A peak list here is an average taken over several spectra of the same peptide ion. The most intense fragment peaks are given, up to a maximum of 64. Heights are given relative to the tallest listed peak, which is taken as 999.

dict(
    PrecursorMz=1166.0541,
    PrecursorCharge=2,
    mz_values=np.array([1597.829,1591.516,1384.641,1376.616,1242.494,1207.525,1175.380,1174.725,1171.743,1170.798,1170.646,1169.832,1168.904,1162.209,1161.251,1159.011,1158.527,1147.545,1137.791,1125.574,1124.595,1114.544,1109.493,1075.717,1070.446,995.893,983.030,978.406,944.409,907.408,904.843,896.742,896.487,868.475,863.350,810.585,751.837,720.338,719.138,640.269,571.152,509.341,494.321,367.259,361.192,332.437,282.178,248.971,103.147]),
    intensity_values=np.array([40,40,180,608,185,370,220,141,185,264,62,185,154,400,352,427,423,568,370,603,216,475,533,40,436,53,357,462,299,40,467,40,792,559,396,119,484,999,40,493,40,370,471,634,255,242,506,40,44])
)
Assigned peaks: 361.192 -> y2; 907.408 -> y8; 1070.446 -> y9; 1207.525 -> y10; 1109.493 -> y19^2; 282.178 -> b3; 896.487 -> b8; 1124.595 -> b10
Proposed peptides:
1) LPAILVC(cam)ENNHYGMGTAEWR (good)
Modifications: carbamidomethylation on C7
Molecular formula: C102H155N29O30S2
Matched intensity: 20%
Backbone bonds with an ion: 7 of 19
Stretches of unproven order: P2-A3, I4-E8, G13-E18, W19-R20

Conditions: In terms of species, the sample is from Zea mays. Ions fragmented via CID.